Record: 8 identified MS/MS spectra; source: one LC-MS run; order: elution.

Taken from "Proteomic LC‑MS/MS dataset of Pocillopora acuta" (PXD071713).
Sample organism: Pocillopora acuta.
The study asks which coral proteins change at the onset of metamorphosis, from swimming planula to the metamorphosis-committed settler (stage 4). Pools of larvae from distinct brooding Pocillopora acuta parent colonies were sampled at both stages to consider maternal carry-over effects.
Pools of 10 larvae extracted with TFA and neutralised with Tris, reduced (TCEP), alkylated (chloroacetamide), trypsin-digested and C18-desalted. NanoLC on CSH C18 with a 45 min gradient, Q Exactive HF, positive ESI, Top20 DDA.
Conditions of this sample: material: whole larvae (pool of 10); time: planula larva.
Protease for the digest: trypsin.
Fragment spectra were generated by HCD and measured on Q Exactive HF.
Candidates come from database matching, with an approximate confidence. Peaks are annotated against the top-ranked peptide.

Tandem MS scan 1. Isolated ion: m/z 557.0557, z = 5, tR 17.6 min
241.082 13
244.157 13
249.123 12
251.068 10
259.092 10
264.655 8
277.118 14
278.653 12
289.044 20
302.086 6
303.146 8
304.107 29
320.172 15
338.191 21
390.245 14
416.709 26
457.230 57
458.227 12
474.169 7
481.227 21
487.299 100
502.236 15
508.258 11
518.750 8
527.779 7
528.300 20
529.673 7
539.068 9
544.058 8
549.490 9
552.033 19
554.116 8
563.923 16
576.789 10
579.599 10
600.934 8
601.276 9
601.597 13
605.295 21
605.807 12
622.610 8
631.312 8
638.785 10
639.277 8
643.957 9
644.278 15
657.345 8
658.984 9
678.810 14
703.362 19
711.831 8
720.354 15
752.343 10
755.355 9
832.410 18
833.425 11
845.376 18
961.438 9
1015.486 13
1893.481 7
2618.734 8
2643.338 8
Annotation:
ion	m/z
y3 +SKR	390.245
y4 +P	487.299
y4(2+)	244.157
y9(2+)	508.258
y10(2+) +H	576.789
y11(2+) +G	605.295
y12(2+) +M(ox)	678.810
y13(2+) +F	752.343
y15(2+) +GE	845.376
y15(3+)	563.923
b2 +YR	320.172
b3 +H	457.230
b4(2+) +V	278.653
b5 +F	703.362
b6 +E	832.410
b6(2+)	416.709
b7 +E	961.438
b7(2+)	481.227
b10(2+) +EGE	638.785
y13-64(2+)	720.354
b2-17	303.146
int EE-18	241.082
int FE-28	249.123
int EE	259.092
int FE	277.118
Match: YRHVFEEEGEFM(ox)GHGYNGHPSKR with an M+2 precursor [0.99]
Monoisotopic mass: 2778.2357 Da
Bonds covered: 14 of 22

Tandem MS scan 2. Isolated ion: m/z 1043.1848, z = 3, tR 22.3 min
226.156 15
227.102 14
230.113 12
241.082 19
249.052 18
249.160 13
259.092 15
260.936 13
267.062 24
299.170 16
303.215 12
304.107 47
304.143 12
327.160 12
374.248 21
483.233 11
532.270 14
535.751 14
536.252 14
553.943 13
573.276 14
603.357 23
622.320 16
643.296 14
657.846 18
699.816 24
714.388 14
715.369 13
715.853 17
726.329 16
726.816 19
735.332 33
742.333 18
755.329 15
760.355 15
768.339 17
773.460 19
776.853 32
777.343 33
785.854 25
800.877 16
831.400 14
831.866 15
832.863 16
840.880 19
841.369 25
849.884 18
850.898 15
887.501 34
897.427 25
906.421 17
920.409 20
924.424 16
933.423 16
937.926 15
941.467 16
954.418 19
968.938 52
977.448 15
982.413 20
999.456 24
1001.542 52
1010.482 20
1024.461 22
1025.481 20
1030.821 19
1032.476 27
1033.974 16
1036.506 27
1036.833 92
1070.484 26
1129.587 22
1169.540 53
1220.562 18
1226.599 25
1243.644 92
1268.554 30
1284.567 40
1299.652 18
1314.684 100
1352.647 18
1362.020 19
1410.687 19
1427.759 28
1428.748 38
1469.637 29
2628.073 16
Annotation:
ion	m/z
y2 +KR	303.215
y3 +A	374.248
y5 +TQ	603.357
y7 +GL	773.460
y8 +N	887.501
y9 +N	1001.542
y10 +Q	1129.587
y11 +N	1243.644
y11(2+)	622.320
y12 +A	1314.684
y12(2+)	657.846
y13 +L	1427.759
y13(2+)	714.388
b6	742.333
b8 +QE	999.456
b9 +A	1070.484
b9(2+)	535.751
b10 +V	1169.540
b11 +D	1284.567
b12(2+) +N	699.816
b13 +A	1469.637
b13(2+)	735.332
b14(2+) +T	785.854
b15(2+) +Q	849.884
b16(2+) +L	906.421
y11-17	1226.599
b8-17	982.413
b13-18(2+)	726.329
b13-17(2+)	726.816
b14-18(2+)	776.853
b14-17(2+)	777.343
b15-18(2+)	840.880
b15-17(2+)	841.369
b16-18(2+)	897.427
b17-17(2+)	933.423
p-18(3+)	1036.506
p-17(3+)	1036.833
int TQ	230.113
int LAN	299.170
b9(2+) isotope	536.252
Match: QAEQERQEAVDNATQLANQNNGLTQAKR with an M+2 precursor [0.99]
Monoisotopic mass: 3124.5246 Da
Bonds covered: 18 of 27

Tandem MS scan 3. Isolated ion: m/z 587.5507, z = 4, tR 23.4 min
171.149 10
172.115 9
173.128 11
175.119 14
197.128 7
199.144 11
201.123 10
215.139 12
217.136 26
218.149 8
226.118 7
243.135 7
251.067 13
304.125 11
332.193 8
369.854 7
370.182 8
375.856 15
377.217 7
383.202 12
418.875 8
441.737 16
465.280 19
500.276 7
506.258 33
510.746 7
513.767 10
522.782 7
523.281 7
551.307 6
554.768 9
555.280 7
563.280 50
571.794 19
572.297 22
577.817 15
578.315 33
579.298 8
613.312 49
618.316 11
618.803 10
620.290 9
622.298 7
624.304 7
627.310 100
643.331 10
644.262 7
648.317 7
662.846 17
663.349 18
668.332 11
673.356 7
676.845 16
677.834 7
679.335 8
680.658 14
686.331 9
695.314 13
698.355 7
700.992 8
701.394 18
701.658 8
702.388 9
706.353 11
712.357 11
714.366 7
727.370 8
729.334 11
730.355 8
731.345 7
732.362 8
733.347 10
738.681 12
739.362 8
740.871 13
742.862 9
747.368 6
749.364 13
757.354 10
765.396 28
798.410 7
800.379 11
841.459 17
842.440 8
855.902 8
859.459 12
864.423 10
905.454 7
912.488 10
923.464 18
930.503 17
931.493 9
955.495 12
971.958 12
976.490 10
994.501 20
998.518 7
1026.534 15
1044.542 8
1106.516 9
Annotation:
ion	m/z
y6	765.396
y6(2+)	383.202
y8 +GT	923.464
y9 +A	994.501
b6(2+)	377.217
b7(2+) +E	441.737
b8(2+) +E	506.258
b9(2+) +N	563.280
b9(3+)	375.856
b10(2+) +Q	627.310
b11(2+) +V	676.845
b12(2+) +A	712.357
b13(2+) +G	740.871
y6-64	701.394
y8-18	905.454
y9-64	930.503
y9-18	976.490
b9-17(2+)	554.768
b13-17(2+)	732.362
Match: RRGHVFEENQVAGTPM(ox)FQVK with an M+1 precursor [0.98]
Monoisotopic mass: 2345.1699 Da
Bonds covered: 9 of 19

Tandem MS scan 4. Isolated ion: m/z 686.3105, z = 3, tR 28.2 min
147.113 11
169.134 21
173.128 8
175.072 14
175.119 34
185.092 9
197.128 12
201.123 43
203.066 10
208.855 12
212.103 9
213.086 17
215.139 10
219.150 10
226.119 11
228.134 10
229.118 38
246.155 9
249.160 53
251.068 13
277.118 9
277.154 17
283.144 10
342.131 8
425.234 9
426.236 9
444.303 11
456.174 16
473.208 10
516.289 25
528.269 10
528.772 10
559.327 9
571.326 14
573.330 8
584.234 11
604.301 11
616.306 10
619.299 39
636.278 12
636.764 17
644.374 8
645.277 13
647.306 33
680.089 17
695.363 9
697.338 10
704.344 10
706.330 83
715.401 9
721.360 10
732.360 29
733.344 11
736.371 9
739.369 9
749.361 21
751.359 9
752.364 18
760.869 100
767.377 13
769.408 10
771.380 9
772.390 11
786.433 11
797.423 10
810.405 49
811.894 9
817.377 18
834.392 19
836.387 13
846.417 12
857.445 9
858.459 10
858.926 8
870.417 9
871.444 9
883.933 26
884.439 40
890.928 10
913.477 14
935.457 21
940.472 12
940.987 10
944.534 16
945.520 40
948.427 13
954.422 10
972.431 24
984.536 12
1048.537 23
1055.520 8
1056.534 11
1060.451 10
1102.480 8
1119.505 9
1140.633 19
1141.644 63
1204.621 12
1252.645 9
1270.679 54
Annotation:
ion	m/z
y1 +R	175.119
y2 +A	246.155
y5 +GNV	516.289
y6 +C	619.299
y7 +S	706.330
y8 +Q	834.392
y9 +N	948.427
y12(2+) +PDE	645.277
b7	604.301
b8 +Y	767.377
y8-17	817.377
y10-17	1060.451
y12-18(2+)	636.278
y12-17(2+)	636.764
b8-18	749.361
b9-18	846.417
Match: IGFGTAGYPDENQSCGNVAR with an M+1 precursor [0.90]

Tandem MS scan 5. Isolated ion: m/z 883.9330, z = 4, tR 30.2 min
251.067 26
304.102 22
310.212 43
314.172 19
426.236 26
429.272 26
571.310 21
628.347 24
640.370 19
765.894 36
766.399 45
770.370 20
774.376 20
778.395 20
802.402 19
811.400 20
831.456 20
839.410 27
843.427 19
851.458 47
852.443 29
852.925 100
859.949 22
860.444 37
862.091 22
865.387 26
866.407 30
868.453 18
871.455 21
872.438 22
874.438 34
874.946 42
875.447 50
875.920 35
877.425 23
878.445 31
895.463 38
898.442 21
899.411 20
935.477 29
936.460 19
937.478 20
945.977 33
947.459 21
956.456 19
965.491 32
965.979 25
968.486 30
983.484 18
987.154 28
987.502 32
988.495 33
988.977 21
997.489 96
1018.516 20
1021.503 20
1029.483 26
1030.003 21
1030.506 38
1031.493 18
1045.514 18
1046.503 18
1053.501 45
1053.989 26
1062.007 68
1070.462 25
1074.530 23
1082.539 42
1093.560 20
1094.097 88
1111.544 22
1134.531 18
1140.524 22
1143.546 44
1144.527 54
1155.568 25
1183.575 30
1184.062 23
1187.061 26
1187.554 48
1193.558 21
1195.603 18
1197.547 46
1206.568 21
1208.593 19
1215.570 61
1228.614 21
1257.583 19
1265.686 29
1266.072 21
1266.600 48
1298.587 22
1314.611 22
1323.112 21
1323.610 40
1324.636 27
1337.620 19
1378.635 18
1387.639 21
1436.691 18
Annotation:
ion	m/z
y12	1265.686
y16(2+)	859.949
y17(2+) +A	895.463
y18(2+) +T	945.977
y19(2+) +C	997.489
y20(2+) +E	1062.007
y21(2+) +Y	1143.546
y22(2+) +S	1187.061
y23(2+) +G	1215.570
y25(2+) +NT	1323.112
y26(2+) +E	1387.639
b4	429.272
y18-17(2+)	937.478
y19-64(2+)	965.491
y19-18(2+)	988.495
y19-17(2+)	988.977
y20-17(2+)	1053.501
y21-64(2+)	1111.544
y21-18(2+)	1134.531
y23-64(2+)	1183.575
y23-18(2+)	1206.568
y24-17(2+)	1257.583
y25-17(2+)	1314.611
y26-18(2+)	1378.635
b3-18	310.212
b7-18	640.370
b13-17	1228.614
y16(2+) isotope	860.444
y22(2+) isotope	1187.554
y25(2+) isotope	1323.610
Match: LTITGATVENTGSYECTATNTHGTDM[+15.9949]GLSKLTVK with an M+2 precursor [0.85]

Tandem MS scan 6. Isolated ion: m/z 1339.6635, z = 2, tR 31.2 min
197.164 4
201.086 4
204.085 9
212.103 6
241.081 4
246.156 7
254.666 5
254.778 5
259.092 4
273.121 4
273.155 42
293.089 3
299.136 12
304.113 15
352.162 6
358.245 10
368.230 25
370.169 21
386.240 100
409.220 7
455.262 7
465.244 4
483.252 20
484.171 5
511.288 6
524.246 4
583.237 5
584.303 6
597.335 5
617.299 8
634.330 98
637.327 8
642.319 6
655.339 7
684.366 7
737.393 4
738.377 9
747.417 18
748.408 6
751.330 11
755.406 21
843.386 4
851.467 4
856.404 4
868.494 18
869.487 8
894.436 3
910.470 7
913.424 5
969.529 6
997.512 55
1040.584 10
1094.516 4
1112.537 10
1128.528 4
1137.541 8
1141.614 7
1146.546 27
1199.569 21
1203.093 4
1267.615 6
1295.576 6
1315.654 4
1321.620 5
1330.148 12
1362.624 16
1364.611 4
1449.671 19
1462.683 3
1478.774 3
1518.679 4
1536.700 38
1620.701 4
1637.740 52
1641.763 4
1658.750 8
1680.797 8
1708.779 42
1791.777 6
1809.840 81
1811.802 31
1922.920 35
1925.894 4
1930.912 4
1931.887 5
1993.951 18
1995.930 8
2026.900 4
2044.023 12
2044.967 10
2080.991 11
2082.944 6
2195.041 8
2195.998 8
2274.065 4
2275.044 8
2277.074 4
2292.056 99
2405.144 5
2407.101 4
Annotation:
ion	m/z
y2 +AR	246.156
y3 +Y	409.220
y5 +PQ	634.330
y6 +L	747.417
y7 +Y	910.470
y8 +S	997.512
y9 +D	1112.537
y10 +S	1199.569
y11 +Y	1362.624
y12 +S	1449.671
y13 +S	1536.700
y14 +T	1637.740
y15 +A	1708.779
y16 +T	1809.840
y17 +I	1922.920
y18 +A	1993.951
y19 +S	2080.991
y20 +N	2195.041
y21 +P	2292.056
y21(2+)	1146.546
y22 +I	2405.144
y22(2+)	1203.093
b3 +SGK	273.155
b4 +I	386.240
b6 +PN	597.335
b7 +S	684.366
b8 +A	755.406
b9 +I	868.494
b10 +T	969.529
b11 +A	1040.584
b12 +T	1141.614
b15 +SSY	1478.774
b17 +SD	1680.797
b19 +SY	1930.912
b20 +L	2044.023
y5-17	617.299
y9-18	1094.516
y13-18	1518.679
y14-17	1620.701
y21-18	2274.065
y21-17	2275.044
y21-18(2+)	1137.541
b4-18	368.230
b8-18	737.393
b8-17	738.377
b9-17	851.467
a4	358.245
p-18(2+)	1330.148
int PN	212.103
int NSA	273.121
int PNS	299.136
int PNSA	370.169
int PNSAIT	584.303
Match: SGKIPNSAITATSSYSDSYLPQYAR with an M+1 precursor [0.99]
Monoisotopic mass: 2676.3031 Da
Bonds covered: 20 of 24

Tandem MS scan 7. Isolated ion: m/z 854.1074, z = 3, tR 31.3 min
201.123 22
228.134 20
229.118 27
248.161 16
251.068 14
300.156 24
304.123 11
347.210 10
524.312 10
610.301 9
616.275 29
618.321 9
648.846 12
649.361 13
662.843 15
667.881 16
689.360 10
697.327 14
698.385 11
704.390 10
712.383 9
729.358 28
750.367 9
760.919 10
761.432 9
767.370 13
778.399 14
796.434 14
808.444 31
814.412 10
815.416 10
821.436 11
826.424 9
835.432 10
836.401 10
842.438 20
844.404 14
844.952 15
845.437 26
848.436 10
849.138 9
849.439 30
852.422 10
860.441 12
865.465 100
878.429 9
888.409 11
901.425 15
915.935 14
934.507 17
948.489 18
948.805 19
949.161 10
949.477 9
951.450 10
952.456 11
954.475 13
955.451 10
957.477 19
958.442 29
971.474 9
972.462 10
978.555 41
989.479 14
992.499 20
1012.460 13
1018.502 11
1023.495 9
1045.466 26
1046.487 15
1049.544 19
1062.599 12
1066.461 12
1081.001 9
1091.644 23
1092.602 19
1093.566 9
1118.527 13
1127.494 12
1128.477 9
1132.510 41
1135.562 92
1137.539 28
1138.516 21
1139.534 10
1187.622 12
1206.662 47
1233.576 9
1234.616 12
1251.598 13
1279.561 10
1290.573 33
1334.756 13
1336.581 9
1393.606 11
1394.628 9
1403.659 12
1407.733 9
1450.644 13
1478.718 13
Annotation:
ion	m/z
y2 +TK	248.161
y4 +YI	524.312
y10	1135.562
y11 +V	1234.616
y13(2+) +QH	750.367
y19(2+)	992.499
b3 +GLG	228.134
b13	1187.622
b14(2+) +H	662.843
b15(2+) +V	712.383
y10-17	1118.527
b20-18(2+)	952.456
Match: GLGFSIAGGKGNQHVPNDDGIYITK with an M+2 precursor [0.85]
Monoisotopic mass: 2557.2925 Da
Bonds covered: 8 of 24

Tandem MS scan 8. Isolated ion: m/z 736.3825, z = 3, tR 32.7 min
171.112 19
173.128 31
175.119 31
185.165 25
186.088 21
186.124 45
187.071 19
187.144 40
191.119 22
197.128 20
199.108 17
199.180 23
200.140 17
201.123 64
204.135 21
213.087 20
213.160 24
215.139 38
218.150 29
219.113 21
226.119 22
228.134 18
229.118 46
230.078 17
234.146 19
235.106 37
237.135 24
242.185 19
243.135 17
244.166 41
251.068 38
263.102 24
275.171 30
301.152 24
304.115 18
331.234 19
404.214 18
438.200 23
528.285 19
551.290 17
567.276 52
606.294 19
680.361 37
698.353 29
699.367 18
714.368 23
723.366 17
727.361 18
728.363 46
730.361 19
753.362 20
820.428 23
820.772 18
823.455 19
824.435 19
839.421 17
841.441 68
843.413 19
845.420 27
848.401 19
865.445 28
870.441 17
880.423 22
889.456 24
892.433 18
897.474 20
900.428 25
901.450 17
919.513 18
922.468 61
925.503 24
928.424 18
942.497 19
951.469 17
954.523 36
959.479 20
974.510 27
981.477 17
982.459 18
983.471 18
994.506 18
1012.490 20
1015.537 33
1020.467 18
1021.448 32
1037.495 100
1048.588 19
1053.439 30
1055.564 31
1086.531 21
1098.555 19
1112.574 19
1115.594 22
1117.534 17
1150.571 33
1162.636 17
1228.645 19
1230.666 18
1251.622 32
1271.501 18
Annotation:
ion	m/z
y2 +GK	204.135
y3 +A	275.171
y4 +E	404.214
y5 +Y	567.276
y6 +I	680.361
y20(3+)	698.353
b2 +IK	242.185
b7	728.363
b8 +L	841.441
b9 +I	954.523
b10 +T	1055.564
b10(2+)	528.285
b14(2+)	699.367
b16(2+) +EI	820.428
y2-18	186.124
y10-18	1020.467
y10-17	1021.448
b4-17(2+)	199.108
p-17(3+)	730.361
int DGG	230.078
int KDG	301.152
Match: IKDGQADLITLDGGEIYEAGK with an M+1 precursor [0.99]
Monoisotopic mass: 2205.1165 Da
Bonds covered: 12 of 20